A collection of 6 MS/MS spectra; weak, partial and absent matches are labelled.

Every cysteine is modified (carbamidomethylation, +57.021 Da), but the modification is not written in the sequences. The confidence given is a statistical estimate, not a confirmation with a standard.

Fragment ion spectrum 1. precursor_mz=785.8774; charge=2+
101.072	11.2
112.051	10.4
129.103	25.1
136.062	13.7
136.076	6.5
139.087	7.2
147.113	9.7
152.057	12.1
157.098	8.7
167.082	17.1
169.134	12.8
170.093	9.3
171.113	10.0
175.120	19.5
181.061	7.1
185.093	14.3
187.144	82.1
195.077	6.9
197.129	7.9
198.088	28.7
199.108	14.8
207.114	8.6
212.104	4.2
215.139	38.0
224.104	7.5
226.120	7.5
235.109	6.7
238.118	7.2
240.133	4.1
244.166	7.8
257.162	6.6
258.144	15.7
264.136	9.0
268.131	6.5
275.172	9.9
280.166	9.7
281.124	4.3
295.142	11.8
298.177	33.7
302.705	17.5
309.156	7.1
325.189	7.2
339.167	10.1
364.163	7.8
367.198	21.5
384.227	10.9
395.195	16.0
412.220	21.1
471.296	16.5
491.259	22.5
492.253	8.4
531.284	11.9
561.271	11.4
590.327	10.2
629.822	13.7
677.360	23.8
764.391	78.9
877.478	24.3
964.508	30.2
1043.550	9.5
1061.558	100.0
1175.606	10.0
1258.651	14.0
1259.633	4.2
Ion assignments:
  101.072 imm(Q)
  157.098 internal PS-CO
  167.082 internal PS-H2O
  175.120 y1
  185.093 internal PS
  187.144 a2
  197.129 b2-H2O
  212.104 internal NP
  215.139 b2
  298.177 b3-H3PO4
  412.220 b4-H3PO4
  491.259 y4
  531.284 y10 2+
  590.327 y5
  629.822 y12-H3PO4 2+
  677.360 y6
  764.391 y7
  877.478 y8
  964.508 y9
  1043.550 y10-H2O
  1061.558 y10
  1175.606 y11
  1258.651 y12-H3PO4
First choice: TLT(+79.97)NPSISSVSTQR, near certain, 98%

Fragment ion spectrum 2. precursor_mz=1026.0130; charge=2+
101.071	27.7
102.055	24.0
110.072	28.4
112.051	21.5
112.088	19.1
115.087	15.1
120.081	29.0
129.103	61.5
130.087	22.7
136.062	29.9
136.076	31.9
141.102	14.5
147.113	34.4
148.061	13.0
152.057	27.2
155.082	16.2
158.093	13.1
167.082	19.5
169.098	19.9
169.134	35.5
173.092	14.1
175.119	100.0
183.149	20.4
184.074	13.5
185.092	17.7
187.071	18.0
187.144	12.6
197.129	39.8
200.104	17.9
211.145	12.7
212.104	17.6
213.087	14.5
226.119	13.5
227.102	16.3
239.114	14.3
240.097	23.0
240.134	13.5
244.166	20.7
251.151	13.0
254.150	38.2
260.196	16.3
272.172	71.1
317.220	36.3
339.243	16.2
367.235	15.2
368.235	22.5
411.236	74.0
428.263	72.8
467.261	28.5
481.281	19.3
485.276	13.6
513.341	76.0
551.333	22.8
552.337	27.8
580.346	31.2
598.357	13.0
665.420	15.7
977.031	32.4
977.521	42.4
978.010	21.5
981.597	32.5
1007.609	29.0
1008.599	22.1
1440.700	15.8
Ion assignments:
  102.055 imm(E)
  112.088 imm(R-NH3)
  129.103 y1-H2O
  130.087 y1-NH3
  147.113 y1
  260.196 y2
  317.220 y3
  513.341 y5
  977.031 precursor-H3PO4 2+
  1440.700 b15-H3PO4
First choice: T(+79.97)GTSGTGENRPVSTIPVGLK, long shot, 15%; else TGTSGTGENRPVS(+79.97)TIPVGLK, long shot, 10%; else TGTS(+79.97)GTGENRPVSTIPVGLK, long shot, 10%; else TGT(+79.97)SGTGENRPVSTIPVGLK, long shot, 10%; else something unlisted, toss-up, 55%
The site of the modification is ambiguous.

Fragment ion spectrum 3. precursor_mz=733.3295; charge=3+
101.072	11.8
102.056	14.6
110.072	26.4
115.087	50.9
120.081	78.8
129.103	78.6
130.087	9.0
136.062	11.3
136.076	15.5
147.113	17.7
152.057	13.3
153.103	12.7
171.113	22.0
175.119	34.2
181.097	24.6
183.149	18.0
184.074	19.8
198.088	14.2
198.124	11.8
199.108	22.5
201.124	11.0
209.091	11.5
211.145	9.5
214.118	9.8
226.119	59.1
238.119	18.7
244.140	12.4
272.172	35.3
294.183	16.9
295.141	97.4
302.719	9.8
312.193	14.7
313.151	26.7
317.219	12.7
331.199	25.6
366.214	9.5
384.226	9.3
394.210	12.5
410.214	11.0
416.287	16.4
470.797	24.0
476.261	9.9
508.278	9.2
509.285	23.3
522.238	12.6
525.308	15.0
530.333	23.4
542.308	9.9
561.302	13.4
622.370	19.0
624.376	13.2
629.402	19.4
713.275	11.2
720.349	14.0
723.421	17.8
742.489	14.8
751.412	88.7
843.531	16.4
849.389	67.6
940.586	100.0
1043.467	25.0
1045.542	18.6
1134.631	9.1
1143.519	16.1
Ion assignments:
  102.056 imm(E)
  110.072 imm(H)
  129.103 y1-H2O
  130.087 y1-NH3
  147.113 y1
  171.113 a2
  181.097 b2-H2O
  199.108 b2
  226.119 y4-NH3 2+
  238.119 b3-H2O
  331.199 y3
  366.214 b4-H2O
  384.226 b4
  522.238 y9 2+
  1043.467 y9
First choice: TPGKS(+79.97)S(+79.97)PVKLPMSEMHPSK, toss-up, 50%; else T(+79.97)PGKSS(+79.97)PVKLPMSEMHPSK, long shot, 30%; else T(+79.97)PGKS(+79.97)SPVKLPMSEMHPSK, long shot, 10%
The site of the modification is ambiguous.

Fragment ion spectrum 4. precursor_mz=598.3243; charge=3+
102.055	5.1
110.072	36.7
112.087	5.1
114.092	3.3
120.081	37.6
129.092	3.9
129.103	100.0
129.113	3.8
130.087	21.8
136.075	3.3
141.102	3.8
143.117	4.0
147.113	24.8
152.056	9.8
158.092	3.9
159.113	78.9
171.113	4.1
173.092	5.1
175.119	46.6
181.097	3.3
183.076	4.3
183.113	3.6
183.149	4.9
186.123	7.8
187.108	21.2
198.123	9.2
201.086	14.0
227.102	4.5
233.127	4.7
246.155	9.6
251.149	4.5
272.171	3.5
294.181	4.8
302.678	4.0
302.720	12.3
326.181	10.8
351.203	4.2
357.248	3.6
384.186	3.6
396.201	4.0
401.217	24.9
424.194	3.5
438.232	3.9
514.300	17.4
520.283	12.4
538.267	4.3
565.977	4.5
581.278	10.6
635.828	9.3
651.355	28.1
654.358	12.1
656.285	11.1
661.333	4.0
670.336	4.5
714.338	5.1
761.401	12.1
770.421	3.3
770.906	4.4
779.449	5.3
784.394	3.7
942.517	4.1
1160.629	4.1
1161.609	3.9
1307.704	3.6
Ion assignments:
  102.055 imm(E)
  112.087 imm(R-NH3)
  120.081 imm(F)
  129.103 y1-H2O
  129.113 imm(R)
  130.087 y1-NH3
  147.113 y1
  159.113 a2
  187.108 b2
  294.181 y2
  302.678 y6-H2O 2+
  351.203 y3
  438.232 y4
  654.358 y12 2+
  1160.629 y11
  1307.704 y12
First choice: SVEAVFGVERPIASGFK, very likely, 90%

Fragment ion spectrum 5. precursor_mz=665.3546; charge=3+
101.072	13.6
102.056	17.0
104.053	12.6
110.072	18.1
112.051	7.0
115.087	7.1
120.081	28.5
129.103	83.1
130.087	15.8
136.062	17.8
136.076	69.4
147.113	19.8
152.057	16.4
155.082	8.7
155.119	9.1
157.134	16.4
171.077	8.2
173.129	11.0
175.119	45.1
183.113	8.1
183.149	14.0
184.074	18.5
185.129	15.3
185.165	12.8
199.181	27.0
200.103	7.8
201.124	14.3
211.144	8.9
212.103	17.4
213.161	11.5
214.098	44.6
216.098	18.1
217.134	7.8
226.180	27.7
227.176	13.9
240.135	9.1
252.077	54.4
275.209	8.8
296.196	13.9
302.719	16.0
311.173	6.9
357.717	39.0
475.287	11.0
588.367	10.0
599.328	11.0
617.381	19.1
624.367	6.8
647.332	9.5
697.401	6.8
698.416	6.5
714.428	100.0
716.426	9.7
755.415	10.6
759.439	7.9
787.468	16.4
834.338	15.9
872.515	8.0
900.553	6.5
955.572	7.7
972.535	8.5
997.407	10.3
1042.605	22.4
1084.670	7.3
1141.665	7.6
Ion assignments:
  101.072 imm(Q)
  104.053 imm(M)
  175.119 y1
  199.181 a2
  212.103 internal PGG
  216.098 internal SGA
  227.176 b2
  296.196 b3-H3PO4
  357.717 y7 2+
  617.381 y6
  624.367 b6-H3PO4
  697.401 y7-NH3
  714.428 y7
  755.415 b7-H3PO4
  955.572 y10
  1042.605 y11
  1141.665 y12
First choice: ILS(+79.97)LSQMVSGALPGGSIKR, toss-up, 60%; else ILSLS(+79.97)QMVSGALPGGSIKR, long shot, 35%
The site of the modification is ambiguous.

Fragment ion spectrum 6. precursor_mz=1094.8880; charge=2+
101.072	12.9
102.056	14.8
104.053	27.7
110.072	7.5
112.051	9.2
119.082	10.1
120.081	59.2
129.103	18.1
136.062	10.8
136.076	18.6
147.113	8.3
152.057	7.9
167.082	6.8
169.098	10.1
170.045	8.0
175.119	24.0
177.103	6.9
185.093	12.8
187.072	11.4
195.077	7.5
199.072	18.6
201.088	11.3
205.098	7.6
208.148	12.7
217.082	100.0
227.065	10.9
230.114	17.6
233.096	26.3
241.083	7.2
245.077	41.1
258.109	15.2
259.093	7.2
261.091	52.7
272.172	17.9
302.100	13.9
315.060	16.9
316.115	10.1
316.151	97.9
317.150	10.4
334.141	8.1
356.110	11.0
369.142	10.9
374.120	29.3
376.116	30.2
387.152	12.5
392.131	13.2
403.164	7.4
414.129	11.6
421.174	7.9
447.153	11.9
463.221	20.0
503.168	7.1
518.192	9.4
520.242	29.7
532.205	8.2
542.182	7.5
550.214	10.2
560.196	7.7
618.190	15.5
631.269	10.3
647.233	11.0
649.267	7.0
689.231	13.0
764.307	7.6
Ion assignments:
  102.056 a1
  104.053 imm(M)
  120.081 imm(F)
  136.076 imm(Y)
  177.103 internal GF-CO
  187.072 internal DA
  201.088 internal AE
  205.098 internal GF
  217.082 y2-H3PO4
  227.065 internal ED-H2O
  233.096 a2
  241.083 internal EE-H2O
  245.077 internal ED
  258.109 internal DAA
  259.093 internal EE
  261.091 b2
  302.100 internal DEG
  315.060 y2
  316.115 internal EDA
  316.151 y3-H3PO4
  334.141 internal EGF
  374.120 b3-H2O
  376.116 internal MED
  387.152 internal EDAA
  392.131 b3
  414.129 y3
  421.174 internal DAAY
  447.153 internal MEDA
  463.221 y4-H3PO4
  503.168 b4-H2O
  520.242 y5-H3PO4
  618.190 b5-H2O
  689.231 b6-H2O
  764.307 y7-H3PO4
First choice: EMMEDAAYGAEEDEGFVS(+79.97)E, very likely, 90%

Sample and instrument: Organism(s): Neurospora crassa. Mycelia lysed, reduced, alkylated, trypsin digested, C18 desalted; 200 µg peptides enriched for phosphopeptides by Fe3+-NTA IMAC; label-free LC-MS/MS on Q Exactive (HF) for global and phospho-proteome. The protease used was trypsin.